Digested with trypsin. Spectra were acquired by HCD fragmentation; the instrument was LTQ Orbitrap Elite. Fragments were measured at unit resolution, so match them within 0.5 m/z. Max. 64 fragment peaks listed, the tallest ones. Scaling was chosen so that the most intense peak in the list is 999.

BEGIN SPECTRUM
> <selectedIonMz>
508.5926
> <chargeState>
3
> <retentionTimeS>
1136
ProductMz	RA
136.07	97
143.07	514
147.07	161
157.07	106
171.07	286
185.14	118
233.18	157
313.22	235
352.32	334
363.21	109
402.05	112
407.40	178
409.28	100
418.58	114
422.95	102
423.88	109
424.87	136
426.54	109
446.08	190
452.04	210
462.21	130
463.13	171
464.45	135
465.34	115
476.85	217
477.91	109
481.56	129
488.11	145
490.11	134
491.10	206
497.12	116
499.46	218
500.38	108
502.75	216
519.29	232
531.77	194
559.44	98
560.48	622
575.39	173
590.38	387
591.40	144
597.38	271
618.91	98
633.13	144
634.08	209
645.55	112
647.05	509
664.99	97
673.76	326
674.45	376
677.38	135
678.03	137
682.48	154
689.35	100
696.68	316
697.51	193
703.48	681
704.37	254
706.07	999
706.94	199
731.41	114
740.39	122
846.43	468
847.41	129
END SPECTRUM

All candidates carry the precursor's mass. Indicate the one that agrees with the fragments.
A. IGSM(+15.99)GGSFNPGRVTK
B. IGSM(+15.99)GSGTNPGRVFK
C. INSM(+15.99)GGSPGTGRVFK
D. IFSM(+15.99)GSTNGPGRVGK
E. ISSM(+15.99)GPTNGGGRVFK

Which one? B, IGSM(+15.99)GSGTNPGRVFK. Matches (b and y ions) = 10 for A, 14 for B, 7 for C, 4 for D and 4 for E.

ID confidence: very strong
Marked peaks: 143.07 = a2, 147.07 = y1, 171.07 = b2, 352.32 = y6++, 409.28 = y7++, 462.21 = b5, 488.11 = b11++ or y9++, 502.75 = precursor-H2O+++, 531.77 = y10++, 560.48 = y11++, 634.08 = y12++, 677.38 = y13++, 689.35 = b14++ or b8-H2O, 703.48 = y6, 704.37 = y6 M+1, 706.07 = y14++